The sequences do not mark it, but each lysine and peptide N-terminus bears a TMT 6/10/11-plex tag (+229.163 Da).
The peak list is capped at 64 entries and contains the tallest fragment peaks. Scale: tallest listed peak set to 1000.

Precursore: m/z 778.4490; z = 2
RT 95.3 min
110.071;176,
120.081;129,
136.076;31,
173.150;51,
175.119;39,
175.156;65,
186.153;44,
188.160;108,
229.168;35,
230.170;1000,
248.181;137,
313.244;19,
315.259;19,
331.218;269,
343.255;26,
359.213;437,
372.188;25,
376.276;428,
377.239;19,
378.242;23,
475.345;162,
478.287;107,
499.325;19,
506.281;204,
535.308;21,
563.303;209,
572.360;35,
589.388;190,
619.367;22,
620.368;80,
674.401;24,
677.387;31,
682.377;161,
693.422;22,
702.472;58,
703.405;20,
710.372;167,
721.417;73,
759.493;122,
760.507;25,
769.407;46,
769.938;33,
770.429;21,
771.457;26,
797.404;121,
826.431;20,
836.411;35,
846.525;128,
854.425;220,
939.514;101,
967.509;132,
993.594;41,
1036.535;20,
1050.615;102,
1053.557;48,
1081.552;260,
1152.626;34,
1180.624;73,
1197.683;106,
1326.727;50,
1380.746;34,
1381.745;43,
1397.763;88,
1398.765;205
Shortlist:
  EFGFSGLNVK 99%
Modifications: only the fixed ones | Elemental formula: C67[13C]8H116N14[15N]2O19 | Calculated mass: 1554.8812 Da | Mass error: +1.5 ppm | Matched intensity: 77% | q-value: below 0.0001 | Source protein: Cytoskeleton-associated protein 5 (CKAP5, Q14008)
Fragment annotation:
- 376.276: y1
- 475.345: y2
- 589.388: y3
- 702.472: y4
- 759.493: y5
- 846.525: y6
- 993.594: y7
- 1050.615: y8
- 1197.683: y9
- 359.213: b1
- 506.281: b2
- 563.303: b3
- 710.372: b4
- 797.404: b5
- 854.425: b6
- 967.509: b7
- 1081.552: b8
- 1180.624: b9
- 572.360: y3-17
- 836.411: b6-18
- 331.218: a1
- 478.287: a2
- 535.308: a3
- 682.377: a4
- 769.407: a5
- 826.431: a6
- 939.514: a7
- 1053.557: a8
- 1152.626: a9
- 769.938: precursor-17^2
- 372.188: internal-SGLN
- 120.081: imm F
- 230.170: cleaved tag

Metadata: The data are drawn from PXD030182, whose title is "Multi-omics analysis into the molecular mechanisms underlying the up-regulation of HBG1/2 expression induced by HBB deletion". Biological source: Homo sapiens. FASP trypsin digestion, 6-plex TMT labelling, HPLC peptide fractionation, TiO2 phosphopeptide enrichment; nano-LC (EASY-nLC 1000) C18 gradient with formic acid/acetonitrile, Orbitrap Exploris 480, DDA top-15 HCD. The sample: strain: HUDEP2; material: cells; mixed conditions: wild type and HBB knockout. Protease used: trypsin. Ion dissociation was performed by HCD.